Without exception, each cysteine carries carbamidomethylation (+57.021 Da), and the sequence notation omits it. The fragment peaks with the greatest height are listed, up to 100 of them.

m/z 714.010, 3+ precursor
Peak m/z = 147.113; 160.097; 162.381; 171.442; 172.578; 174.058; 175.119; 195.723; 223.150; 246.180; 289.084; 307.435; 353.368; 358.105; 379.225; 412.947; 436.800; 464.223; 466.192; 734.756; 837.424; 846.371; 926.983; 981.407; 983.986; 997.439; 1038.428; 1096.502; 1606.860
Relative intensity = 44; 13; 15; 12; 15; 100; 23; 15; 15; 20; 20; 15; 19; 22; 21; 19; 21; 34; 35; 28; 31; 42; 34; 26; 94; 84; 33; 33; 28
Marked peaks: y1 147.113 | y2 246.180 | y9 997.439 | y10 1096.502 | y18(2+) 983.986 | b1 174.058 | b2 289.084 | b7 846.371 | b3-H2O 358.105 | b8-H2O(2+) 464.223
Match: (+42.01)-MDSEGRKVVVCDNGTGFVK (prob. 90%)
PTMs: acetylation on the N-terminus
Chemical formula: C89H146N26O31S2
Share of listed intensity explained: 54%
Cleavages seen: 7 of 18
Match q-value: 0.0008
Measured neutral mass: 2139.008 Da

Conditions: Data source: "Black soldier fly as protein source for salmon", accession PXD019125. Source species: Salmo salar. Recorded for this sample: material: skin mucus; time: 7 weeks of feeding. Digestion: trypsin. Acquisition details: instrument Q Exactive, fragmentation HCD.